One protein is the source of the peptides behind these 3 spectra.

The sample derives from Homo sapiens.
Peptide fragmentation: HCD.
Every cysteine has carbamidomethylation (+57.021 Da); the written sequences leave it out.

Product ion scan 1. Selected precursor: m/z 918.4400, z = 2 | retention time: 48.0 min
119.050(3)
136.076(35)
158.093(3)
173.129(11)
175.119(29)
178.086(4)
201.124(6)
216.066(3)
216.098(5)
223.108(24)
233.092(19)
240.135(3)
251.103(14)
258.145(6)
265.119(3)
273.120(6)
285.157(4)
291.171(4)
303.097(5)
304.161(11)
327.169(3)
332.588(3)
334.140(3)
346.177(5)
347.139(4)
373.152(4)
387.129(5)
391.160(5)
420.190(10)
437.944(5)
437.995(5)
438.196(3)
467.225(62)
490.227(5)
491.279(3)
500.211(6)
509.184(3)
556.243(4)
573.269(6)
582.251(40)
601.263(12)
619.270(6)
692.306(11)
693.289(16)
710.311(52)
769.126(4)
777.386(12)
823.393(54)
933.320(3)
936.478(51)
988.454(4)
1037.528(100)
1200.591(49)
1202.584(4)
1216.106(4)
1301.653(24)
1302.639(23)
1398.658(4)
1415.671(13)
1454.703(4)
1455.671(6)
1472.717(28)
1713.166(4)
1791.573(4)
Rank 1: YSLGNTYTLLQDYER
Match confidence: 99%
Also possible: n/a
Annotated peaks:
175.119: y1
304.161: y2
467.225: y3
582.251: y4
710.311: y5
823.393: y6
936.478: y7
1037.528: y8
1200.591: y9
1301.653: y10
1415.671: y11
1472.717: y12
251.103: b2
158.093: y1-NH3
692.306: y5-H2O
693.289: y5-NH3
1398.658: y11-NH3
1454.703: y12-H2O
1455.671: y12-NH3
233.092: b2-H2O
346.177: b3-H2O
619.270: b6-NH3
223.108: a2
173.129: internal SL-CO
201.124: internal SL
216.098: internal NT
240.135: internal SLG-H2O
258.145: internal SLG
265.119: internal TY
273.120: internal GNT
285.157: internal LGN
136.076: immonium Y

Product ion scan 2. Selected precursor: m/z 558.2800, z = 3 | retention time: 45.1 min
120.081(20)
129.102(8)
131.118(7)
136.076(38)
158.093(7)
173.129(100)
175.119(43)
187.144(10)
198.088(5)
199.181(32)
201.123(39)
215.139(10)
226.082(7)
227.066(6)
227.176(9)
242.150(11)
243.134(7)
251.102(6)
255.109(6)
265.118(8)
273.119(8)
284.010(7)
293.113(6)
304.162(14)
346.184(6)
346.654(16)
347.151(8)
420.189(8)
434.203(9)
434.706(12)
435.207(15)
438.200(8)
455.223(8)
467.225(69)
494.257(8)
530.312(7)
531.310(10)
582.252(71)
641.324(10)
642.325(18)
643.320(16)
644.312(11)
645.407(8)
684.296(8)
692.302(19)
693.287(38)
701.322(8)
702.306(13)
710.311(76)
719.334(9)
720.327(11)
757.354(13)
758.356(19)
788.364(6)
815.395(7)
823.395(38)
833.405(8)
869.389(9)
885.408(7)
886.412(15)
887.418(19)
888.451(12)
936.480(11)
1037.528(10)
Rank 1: SLGNTYTLLQDYER
Match confidence: 99%
Also possible: n/a
Annotated peaks:
175.119: y1
304.162: y2
467.225: y3
582.252: y4
710.311: y5
823.395: y6
936.480: y7
1037.528: y8
201.123: b2
158.093: y1-NH3
692.302: y5-H2O
693.287: y5-NH3
346.654: y5-H2O^2+
455.223: b5-H2O
719.334: b7-H2O
720.327: b7-NH3
833.405: b8-NH3
173.129: a2
187.144: internal TL-CO
199.181: internal LL-CO
215.139: internal TL
227.176: internal LL
242.150: internal LQ
255.109: internal GNT-H2O
265.118: internal TY
273.119: internal GNT
293.113: internal YE
136.076: immonium Y

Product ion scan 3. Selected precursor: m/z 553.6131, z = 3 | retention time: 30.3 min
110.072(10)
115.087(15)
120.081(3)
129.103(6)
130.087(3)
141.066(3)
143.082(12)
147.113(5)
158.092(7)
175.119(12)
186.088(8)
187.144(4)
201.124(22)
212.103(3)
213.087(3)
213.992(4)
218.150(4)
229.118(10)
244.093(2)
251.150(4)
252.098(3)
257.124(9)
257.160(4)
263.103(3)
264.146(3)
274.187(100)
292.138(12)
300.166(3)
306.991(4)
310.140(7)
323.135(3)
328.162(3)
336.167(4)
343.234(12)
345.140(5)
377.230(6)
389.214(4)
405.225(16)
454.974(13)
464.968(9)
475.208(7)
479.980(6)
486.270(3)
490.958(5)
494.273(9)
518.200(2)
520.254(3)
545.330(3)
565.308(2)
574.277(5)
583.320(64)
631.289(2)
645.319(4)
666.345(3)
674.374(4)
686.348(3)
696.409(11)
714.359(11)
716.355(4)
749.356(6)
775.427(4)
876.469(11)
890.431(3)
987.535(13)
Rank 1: AANATQDPGHLPPDVR
Match confidence: 99%
Also possible: n/a
Annotated peaks:
175.119: y1
274.187: y2
389.214: y3
486.270: y4
583.320: y5
696.409: y6
987.535: y9
494.273: y9^2+
666.345: y12^2+
143.082: b2
257.124: b3
328.162: b4
158.092: y1-NH3
257.160: y2-NH3
565.308: y5-H2O
115.087: a2
300.166: a4
186.088: internal AN
213.087: internal DP
244.093: internal QD
251.150: internal HL
292.138: internal PGH
310.140: internal PPD
345.140: internal TQD
405.225: internal PGHL
110.072: immonium H

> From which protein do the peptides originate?
G-protein-signaling modulator 1 (GPSM1, Q86YR5).

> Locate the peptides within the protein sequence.
AANATQDPGHLPPDVR (167-182), YSLGNTYTLLQDYER (293-307), SLGNTYTLLQDYER (294-307).

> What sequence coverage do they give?
Coverage 5% (31/675 residues).